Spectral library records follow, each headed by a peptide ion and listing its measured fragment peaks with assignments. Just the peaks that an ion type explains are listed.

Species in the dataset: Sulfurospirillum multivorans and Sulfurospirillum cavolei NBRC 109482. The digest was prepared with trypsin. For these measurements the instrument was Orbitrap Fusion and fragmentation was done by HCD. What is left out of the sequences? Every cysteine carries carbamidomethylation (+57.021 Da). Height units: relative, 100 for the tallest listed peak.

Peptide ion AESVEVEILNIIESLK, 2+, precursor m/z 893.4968
129.102 14 y1-H2O
130.086 6 y1-NH3
147.113 12 y1
159.113 20 int(SV-CO)
173.092 16 a2
187.108 16 int(SV)
201.087 47 b2
201.123 11 int(SL)
228.134 8 int(LN)
229.118 18 int(VE)
243.134 5 int(EI)
260.197 7 y2
270.108 52 b3-H2O
288.119 43 b3
298.140 13 int(ESV-H2O)
316.150 26 int(ESV)
328.186 6 int(VEV)
341.219 7 int(ILN)
347.229 25 y3
358.160 6 int(EVE)
359.192 9 a4
369.177 39 b4-H2O
387.187 11 b4
415.218 6 int(SVEV)
458.261 6 y4-H2O
470.261 7 int(EILN)
476.271 29 y4
488.234 6 a5
498.220 22 b5-H2O
516.230 22 b5
589.356 26 y5
597.288 10 b6-H2O
615.299 8 b6
702.440 9 y6
744.341 8 b7
816.483 56 y7
929.567 62 y8
1042.651 49 y9
1153.683 6 y10-H2O
1171.693 100 y10
1270.763 60 y11
1381.794 6 y12-H2O
1399.804 55 y12
1585.900 5 y14
Confidence: confident